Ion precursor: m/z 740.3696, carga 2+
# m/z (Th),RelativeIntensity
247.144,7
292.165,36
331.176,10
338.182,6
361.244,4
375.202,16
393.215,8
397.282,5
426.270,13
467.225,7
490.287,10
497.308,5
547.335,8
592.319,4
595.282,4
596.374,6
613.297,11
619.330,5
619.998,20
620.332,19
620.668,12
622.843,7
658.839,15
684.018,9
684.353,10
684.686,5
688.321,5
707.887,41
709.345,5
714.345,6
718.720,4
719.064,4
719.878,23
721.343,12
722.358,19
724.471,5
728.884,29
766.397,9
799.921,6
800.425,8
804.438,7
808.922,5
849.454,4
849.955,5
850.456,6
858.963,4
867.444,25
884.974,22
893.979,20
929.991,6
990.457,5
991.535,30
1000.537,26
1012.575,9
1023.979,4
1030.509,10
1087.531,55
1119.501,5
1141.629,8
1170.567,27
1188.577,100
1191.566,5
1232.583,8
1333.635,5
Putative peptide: YKTGYTFEEITK
Match probability: 99%
Modifications: none | Monoisotopic mass: 1478.7293 Da | Matched intensity: 43% | Neutral mass: 1478.725 Da | Residues whose order the peaks leave open: none
Peak assignments: 292.17 b2, 361.24 y3, 375.20 b3-H2O, 393.22 b3, 490.29 y4, 595.28 b5-H2O, 613.30 b5, 619.33 y5, 658.84 y11++, 714.35 b6, 766.40 y6, 867.44 y7, 990.46 b8, 1030.51 y8, 1087.53 y9, 1119.50 b9, 1170.57 y10-H2O, 1188.58 y10, 1232.58 b10, 1333.64 b11

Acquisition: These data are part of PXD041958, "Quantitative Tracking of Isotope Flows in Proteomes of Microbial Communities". Conditions of this sample: organism: acid mine drainage microbial community; material: biofilm; time: time point 0; setting: laboratory bioreactor, 40 °C, aerobic. Cleaved with trypsin. Instrument = LTQ Orbitrap Velos; fragmentation = CID.